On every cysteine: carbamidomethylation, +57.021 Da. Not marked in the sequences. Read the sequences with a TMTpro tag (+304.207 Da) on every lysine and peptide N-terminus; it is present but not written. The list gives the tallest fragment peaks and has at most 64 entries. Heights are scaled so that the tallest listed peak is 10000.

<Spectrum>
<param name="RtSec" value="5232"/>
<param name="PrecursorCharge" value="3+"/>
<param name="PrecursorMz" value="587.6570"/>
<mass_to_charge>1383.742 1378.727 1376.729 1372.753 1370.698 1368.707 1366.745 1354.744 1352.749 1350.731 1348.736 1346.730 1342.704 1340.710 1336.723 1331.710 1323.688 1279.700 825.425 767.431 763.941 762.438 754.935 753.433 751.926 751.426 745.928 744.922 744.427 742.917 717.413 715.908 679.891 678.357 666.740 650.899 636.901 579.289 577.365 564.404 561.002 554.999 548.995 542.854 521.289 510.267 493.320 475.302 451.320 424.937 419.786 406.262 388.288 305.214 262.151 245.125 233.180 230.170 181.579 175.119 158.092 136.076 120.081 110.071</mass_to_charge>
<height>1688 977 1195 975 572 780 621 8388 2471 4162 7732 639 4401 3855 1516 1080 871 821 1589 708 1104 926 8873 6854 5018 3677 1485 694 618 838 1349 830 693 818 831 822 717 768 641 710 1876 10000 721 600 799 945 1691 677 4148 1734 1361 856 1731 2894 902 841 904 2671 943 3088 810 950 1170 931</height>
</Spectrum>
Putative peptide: TKFVS[Phospho]FTSR, probability 99%
Precursor mass error: -1.6 ppm | Matched intensity: 24% | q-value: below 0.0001 | Neutral mass: 1759.949 Da
Fragment assignments:
175.119 y_1
262.151 y_2
510.267 y_4
678.357 y_8 2+
406.262 b_1
419.786 b_2 2+
493.320 b_3 2+
542.854 b_4 2+
158.092 y_1-NH3
245.125 y_2-NH3
579.289 y_5-H3PO4
825.425 y_7-H3PO4
577.365 b_5-H3PO4 2+
650.899 b_6-H3PO4 2+
554.999 prec-H3PO4 3+
120.081 imm F
305.214 cleaved tag

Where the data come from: Source species: Homo sapiens. The proteins were cleaved with trypsin. Fragmentation by HCD; spectra measured on Orbitrap Fusion Lumos.